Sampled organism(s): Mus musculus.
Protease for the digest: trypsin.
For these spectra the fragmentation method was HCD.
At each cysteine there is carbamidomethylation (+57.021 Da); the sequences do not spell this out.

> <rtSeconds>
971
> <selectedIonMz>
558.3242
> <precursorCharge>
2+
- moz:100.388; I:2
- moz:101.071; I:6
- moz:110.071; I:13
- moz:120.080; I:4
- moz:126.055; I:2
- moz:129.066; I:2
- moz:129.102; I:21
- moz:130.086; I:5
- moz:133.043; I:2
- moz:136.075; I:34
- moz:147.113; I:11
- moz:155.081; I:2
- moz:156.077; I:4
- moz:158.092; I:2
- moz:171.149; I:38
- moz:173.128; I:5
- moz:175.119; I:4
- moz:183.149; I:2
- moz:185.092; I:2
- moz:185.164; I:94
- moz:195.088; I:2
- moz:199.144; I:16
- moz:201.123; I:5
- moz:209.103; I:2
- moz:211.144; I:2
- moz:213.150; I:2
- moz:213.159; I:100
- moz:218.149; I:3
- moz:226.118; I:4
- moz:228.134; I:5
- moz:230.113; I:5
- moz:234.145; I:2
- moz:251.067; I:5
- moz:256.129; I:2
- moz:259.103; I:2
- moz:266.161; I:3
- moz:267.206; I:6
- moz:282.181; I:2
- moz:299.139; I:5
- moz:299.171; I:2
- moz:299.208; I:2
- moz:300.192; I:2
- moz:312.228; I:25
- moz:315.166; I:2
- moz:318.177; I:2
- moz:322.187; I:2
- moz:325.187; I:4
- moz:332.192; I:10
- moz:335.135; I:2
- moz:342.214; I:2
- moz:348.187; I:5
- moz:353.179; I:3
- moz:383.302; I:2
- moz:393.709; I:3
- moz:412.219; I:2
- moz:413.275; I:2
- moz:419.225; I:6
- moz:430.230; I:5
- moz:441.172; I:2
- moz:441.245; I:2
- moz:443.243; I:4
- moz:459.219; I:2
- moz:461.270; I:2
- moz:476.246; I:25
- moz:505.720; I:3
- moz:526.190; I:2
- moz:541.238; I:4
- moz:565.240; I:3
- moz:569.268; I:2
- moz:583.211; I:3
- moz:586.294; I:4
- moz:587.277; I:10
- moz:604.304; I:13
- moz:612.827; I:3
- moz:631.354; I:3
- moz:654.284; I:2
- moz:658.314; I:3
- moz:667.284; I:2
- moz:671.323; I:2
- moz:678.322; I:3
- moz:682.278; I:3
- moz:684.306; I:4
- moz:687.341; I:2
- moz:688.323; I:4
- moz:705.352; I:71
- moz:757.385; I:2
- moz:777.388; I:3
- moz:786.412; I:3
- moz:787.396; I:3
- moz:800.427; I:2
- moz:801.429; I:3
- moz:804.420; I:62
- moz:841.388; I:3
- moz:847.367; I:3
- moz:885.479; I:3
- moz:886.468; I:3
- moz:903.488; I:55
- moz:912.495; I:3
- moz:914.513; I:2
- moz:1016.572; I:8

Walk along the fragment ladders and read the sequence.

With m/z 558.3242 and charge 2+, the precursor has a neutral mass of 1114.634 Da.

From a start of water plus a proton (19.018), the y ions read from the C-terminal end:
y1 147.113: +128.095 = K
y2 218.149: +71.036 = A
y3 332.192: +114.043 = N
y4 419.225: +87.033 = S
y5 476.246: +57.021 = G
y6 604.304: +128.058 = Q
y7 705.352: +101.048 = T
y8 804.420: +99.068 = V
y9 903.488: +99.068 = V
y10 1016.572: +113.084 = L/I
Step from the last y ion to MH+: 99.07 = V

Start at 1.007 (a proton) and follow the b series from the N-terminus:
b2 213.159: +212.152 = a gap that could be L/I + V
b3 312.228: +99.069 = V

The matched sequence, VLVVTQGSNAK, has a theoretical mass of 1114.635 Da. The mass differences alone cannot distinguish L from I.

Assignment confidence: 0.99
Peak assignments: 213.159: b2, 185.164: a2, 705.352: y7, 804.420: y8, 903.488: y9, 171.149: internal VV-CO, 476.246: y5, 312.228: b3, 129.102: y1-H2O, 199.144: internal VV, 604.304: y6, 147.113: y1, 587.277: y6-NH3, 332.192: y3, 1016.572: y10, 101.071: immonium Q, 419.225: y4, 130.086: y1-NH3, 201.123: y2-NH3, 230.113: y5-NH3++, 688.323: y7-NH3, 586.294: y6-H2O, 443.243: y9-H2O++, 786.412: y8-H2O, 787.396: y8-NH3, 885.479: y9-H2O, 886.468: y9-NH3, 393.709: y8-H2O++, 218.149: y2, 353.179: y7++, 687.341: y7-H2O, 300.192: internal VVT, 315.166: y3-NH3, 413.275: internal LVVT, 459.219: y5-NH3, 259.103: internal GSN, 282.181: internal VVT-H2O